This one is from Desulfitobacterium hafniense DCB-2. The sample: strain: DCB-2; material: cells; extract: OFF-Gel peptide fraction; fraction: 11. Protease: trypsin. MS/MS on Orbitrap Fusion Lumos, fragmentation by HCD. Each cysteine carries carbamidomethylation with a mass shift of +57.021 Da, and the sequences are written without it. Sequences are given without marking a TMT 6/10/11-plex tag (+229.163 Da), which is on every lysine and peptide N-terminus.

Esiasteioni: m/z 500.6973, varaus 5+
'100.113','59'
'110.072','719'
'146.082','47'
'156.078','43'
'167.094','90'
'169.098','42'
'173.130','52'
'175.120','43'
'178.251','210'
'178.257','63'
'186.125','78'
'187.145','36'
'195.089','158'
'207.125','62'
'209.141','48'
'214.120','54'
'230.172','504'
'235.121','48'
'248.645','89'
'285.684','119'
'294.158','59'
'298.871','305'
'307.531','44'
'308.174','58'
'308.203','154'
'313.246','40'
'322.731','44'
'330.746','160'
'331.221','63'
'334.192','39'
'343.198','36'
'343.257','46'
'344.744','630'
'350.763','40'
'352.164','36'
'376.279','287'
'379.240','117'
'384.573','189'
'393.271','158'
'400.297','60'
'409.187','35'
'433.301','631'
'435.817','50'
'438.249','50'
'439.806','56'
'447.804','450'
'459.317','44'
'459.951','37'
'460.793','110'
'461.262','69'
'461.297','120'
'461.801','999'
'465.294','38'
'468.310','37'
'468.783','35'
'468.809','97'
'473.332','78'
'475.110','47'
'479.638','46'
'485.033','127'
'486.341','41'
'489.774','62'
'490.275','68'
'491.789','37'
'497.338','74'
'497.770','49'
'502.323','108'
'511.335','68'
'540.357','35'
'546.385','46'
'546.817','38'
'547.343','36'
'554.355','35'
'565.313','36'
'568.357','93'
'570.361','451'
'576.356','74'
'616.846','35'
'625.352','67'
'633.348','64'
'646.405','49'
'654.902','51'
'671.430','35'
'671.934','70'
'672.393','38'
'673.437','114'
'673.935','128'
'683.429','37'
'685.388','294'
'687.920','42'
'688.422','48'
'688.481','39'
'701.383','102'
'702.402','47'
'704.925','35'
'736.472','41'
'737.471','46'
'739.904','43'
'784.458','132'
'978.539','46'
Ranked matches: no reliable match